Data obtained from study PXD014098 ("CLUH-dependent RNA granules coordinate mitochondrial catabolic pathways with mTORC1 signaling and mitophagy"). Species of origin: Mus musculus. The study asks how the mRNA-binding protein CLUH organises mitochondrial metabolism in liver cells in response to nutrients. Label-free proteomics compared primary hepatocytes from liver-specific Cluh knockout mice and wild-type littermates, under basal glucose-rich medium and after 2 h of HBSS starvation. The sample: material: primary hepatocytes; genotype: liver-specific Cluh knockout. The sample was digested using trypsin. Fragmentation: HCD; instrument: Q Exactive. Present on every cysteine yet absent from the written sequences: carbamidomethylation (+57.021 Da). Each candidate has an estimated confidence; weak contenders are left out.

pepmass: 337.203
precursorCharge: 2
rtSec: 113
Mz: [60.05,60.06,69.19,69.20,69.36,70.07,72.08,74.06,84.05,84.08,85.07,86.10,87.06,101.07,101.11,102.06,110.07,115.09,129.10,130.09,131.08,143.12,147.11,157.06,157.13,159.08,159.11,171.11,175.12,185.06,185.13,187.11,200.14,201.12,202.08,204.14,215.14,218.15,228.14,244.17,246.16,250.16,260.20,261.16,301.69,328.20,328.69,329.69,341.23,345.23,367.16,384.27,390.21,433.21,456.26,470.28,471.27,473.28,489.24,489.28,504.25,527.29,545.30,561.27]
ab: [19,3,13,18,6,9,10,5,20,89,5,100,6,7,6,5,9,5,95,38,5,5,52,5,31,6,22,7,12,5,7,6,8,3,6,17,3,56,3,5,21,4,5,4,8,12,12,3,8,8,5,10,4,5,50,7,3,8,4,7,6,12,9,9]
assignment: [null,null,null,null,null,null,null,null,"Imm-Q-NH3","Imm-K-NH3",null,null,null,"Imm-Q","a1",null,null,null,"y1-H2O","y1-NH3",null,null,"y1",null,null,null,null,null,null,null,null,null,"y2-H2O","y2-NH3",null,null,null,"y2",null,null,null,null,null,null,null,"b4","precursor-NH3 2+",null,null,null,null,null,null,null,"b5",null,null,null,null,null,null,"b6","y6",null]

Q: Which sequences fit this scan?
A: KGAAQAK [90%]

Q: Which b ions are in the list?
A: b4, b5 and b6.

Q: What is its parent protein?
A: Nucleolin (Ncl, P09405), residues 110 to 116.

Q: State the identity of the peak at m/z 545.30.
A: Peak at m/z 545.30, assigned y6: the last 6 residues (GAAQAK), charge 1+.